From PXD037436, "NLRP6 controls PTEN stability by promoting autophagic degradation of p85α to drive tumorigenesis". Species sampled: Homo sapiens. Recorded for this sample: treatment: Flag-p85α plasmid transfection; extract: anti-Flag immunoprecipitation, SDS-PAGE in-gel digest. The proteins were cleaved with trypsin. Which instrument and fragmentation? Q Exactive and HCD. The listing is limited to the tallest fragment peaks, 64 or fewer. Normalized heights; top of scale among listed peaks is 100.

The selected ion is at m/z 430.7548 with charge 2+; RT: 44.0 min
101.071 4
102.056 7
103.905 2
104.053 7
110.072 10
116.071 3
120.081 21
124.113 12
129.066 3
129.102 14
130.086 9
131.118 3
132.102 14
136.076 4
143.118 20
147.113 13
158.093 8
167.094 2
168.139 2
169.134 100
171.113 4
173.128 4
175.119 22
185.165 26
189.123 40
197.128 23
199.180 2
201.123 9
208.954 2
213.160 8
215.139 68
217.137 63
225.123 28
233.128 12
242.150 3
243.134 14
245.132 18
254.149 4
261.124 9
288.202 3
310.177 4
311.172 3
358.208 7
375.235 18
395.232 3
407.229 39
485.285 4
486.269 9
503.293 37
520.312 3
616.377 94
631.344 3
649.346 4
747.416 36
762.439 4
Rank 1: LMLQSLR, confident, 99%
Modified residues: none; Precursor error: +0.1 ppm; Bonds covered: 6 of 6; Neutral mass: 859.495 Da
Ions assigned: y1 = 175.12 | y2 = 288.20 | y3 = 375.24 | y4 = 503.29 | y5 = 616.38 | y6 = 747.42 | b2 = 245.13 | b4 = 486.27 | y1-NH3 = 158.09 | y3-NH3 = 358.21 | y4-H2O = 485.29 | a2 = 217.14 | imm Q = 101.07 | imm M = 104.05